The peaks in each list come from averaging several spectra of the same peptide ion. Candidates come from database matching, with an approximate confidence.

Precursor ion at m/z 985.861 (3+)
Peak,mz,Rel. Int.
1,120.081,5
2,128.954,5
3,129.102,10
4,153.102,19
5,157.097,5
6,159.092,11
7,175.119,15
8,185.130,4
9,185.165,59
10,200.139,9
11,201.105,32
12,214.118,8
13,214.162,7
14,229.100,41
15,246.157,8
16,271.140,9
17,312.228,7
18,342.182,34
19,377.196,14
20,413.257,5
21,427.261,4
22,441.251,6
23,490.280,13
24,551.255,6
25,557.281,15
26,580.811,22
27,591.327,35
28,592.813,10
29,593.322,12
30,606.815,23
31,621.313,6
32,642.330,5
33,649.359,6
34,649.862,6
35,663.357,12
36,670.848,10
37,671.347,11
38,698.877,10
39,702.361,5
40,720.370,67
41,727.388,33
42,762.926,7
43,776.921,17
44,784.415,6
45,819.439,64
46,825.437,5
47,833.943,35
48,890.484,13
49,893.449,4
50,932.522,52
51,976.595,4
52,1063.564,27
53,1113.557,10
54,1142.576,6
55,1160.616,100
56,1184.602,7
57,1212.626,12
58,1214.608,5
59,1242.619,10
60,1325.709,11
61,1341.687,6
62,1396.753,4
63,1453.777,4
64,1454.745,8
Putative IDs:
- IVVDKEHYEVIAGVNIPM(ox)LVETLMAR - highly likely, 95%
Matched intensity: 59%
Backbone bonds with an ion: 17 of 25
Organism: Escherichia coli
Fragment annotation:
- y1, 175.119
- y2, 246.157
- y3, 377.196
- y4, 490.280
- y5, 591.327
- y6, 720.370
- y7, 819.439
- y8, 932.522
- b3, 312.228
- b9, 1113.557
- b9^2+, 557.281
- b10, 1212.626
- b10^2+, 606.815
- b11, 1325.709
- b11^2+, 663.357
- b12, 1396.753
- b12^2+, 698.877
- b13, 1453.777
- b13^2+, 727.388
- b14^2+, 776.921
- b15^2+, 833.943
- b16^2+, 890.484
- b15-NH3^2+, 825.437
- a2, 185.165
- internal GV-CO, 129.102
- internal GV, 157.097
- internal IA, 185.130
- internal VN, 214.118
- internal GVN, 271.140
- internal AGVN, 342.182

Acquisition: Species: Escherichia coli. Fragmentation method: HCD.